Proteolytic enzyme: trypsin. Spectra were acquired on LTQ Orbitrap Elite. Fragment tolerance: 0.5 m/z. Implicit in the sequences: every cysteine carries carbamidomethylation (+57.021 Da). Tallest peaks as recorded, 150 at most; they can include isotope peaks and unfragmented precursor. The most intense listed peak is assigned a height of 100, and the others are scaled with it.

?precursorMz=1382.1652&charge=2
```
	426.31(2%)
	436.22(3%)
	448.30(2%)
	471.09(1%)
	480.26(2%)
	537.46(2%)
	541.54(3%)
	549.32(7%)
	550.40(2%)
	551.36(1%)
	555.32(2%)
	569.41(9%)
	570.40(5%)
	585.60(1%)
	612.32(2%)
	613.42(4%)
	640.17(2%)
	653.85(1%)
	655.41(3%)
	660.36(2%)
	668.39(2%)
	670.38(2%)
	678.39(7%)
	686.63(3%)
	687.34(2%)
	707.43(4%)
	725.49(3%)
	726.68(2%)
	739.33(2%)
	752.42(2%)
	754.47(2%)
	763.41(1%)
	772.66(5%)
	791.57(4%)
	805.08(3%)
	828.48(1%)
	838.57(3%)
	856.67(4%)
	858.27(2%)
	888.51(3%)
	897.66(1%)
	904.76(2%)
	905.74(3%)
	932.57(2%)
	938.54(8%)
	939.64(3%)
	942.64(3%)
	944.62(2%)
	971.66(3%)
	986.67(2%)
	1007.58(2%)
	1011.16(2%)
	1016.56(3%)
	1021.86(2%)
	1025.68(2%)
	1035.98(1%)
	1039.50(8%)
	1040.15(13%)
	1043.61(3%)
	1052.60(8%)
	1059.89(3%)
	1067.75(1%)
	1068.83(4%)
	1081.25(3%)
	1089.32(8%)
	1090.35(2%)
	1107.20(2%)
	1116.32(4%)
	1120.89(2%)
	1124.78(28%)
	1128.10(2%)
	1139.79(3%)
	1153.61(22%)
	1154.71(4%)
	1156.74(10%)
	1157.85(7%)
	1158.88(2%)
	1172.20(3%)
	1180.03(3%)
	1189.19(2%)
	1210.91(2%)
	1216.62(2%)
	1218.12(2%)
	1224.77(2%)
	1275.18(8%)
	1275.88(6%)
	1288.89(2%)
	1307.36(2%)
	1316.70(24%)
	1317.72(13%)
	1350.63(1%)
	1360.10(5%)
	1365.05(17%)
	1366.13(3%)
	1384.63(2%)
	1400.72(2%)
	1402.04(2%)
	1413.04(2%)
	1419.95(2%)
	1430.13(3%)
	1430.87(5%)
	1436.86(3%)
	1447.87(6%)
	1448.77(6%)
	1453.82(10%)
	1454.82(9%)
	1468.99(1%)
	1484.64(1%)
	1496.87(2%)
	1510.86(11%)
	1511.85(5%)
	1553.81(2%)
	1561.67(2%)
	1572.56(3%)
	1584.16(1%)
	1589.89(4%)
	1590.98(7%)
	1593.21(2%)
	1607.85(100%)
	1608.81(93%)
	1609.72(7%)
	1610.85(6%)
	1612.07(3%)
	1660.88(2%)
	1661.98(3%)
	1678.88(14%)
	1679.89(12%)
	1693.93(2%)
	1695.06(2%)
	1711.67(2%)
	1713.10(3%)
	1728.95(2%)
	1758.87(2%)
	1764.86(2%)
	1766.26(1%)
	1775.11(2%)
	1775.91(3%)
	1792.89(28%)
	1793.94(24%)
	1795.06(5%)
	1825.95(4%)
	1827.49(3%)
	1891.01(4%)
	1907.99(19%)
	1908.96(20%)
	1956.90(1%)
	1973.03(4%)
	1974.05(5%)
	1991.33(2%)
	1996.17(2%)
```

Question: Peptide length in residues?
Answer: Number of residues: 25.

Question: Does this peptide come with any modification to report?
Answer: No, none.

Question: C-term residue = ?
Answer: Arginine, R.

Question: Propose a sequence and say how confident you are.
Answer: TITAEAVGLDNAPGHYTNFLEWMGR (prob. 99%)

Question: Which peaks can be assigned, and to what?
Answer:
* 1607.85 = y(13)
* 1608.81 = y(13) 13C
* 1792.89 = y(15)
* 1124.78 = y(20)++
* 1793.94 = y(15) 13C
* 1316.70 = y(10)
* 1153.61 = y(9)
* 1908.96 = y(16) 13C
* 1907.99 = y(16)
* 1678.88 = y(14)
* 1317.72 = y(10) 13C
* 1679.89 = y(14) 13C
* 1510.86 = y(12)
* 1453.82 = y(11)
* 1156.74 = b(12)
* 1454.82 = y(11) 13C
* 569.41 = b(6)-H2O
* 938.54 = y(7)
* 1052.60 = y(8)
* 1275.18 = y(23)++
* 549.32 = y(4)
* 678.39 = y(5)
* 1157.85 = b(12) 13C
* 1447.87 = b(15)
* 1610.85 = b(16)
* 1448.77 = b(15) 13C
* 1974.05 = b(19) 13C
* 1511.85 = y(12) 13C
* 1430.87 = b(15)-NH3
* 1891.01 = y(16)-NH3
* 1825.95 = b(18)
* 1973.03 = b(19)
* 791.57 = y(6)
* 1154.71 = y(9) 13C
* 1589.89 = y(13)-H2O
* 725.49 = b(8)-H2O
* 971.66 = b(10)
* 1775.91 = y(15)-NH3
* 838.57 = b(9)-H2O
* 939.64 = y(7) 13C
* 550.40 = y(4) 13C
* 1189.19 = y(21)++
* 1011.16 = y(17)++
* 726.68 = b(8)-H2O 13C